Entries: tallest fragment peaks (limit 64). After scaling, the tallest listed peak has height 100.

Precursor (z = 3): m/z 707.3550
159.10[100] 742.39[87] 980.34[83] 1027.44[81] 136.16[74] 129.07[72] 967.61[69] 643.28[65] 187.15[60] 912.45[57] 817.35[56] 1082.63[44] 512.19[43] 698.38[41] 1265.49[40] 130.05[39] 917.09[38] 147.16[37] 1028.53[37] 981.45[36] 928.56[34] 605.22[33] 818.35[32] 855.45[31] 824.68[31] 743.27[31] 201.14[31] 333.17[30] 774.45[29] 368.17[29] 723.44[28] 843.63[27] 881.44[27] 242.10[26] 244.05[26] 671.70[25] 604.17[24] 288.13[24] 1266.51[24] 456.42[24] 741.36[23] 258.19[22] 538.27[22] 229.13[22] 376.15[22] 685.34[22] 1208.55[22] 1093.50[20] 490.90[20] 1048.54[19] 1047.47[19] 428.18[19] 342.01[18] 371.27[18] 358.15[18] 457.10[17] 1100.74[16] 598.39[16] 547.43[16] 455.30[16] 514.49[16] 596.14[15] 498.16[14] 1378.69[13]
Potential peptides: unknown
Neutral mass: 2119.043 Da

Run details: Digestion: trypsin. Fragmentation: HCD; instrument: Orbitrap Fusion. Low-resolution MS/MS; allow 0.5 m/z on fragment masses.